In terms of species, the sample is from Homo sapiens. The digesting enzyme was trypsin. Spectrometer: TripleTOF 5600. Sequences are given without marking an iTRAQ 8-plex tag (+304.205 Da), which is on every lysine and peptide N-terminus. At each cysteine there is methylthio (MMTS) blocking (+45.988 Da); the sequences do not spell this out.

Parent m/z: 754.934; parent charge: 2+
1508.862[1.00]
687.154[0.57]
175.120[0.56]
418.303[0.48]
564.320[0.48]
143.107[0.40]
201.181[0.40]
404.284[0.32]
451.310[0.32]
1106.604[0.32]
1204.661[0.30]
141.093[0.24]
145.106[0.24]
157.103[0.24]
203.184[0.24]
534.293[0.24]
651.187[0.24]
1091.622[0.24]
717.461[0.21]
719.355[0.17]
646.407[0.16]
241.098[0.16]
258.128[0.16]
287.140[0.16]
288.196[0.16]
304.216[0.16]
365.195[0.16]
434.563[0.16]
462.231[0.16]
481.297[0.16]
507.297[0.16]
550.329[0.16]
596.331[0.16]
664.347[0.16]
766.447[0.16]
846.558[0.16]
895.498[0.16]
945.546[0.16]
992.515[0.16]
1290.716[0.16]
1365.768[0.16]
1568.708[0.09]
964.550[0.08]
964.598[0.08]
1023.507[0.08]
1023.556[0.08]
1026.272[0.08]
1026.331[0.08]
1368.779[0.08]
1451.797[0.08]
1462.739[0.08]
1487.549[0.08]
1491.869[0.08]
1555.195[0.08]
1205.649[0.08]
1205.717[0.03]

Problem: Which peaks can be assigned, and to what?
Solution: 175.120 = y1 | 287.140 = y2-NH3 | 418.303 = b1 | 564.320 = y4 | 646.407 = b3 | 717.461 = b4 | 945.546 = b6 | 992.515 = y8 | 1205.717 = b8

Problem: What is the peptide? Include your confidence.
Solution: LVEALDLFER
How sure: near certain
Alternative assignments: none

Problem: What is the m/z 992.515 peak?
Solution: The signal at m/z 992.515 is annotated y8: the last 8 residues (EALDLFER), charge 1+.

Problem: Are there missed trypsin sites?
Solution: Missed cleavages: none.

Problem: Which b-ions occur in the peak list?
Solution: b1, b3, b4, b6 and b8.

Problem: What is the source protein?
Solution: Pentatricopeptide repeat-containing protein 1, mitochondrial (PTCD1, O75127), residues 152 to 161.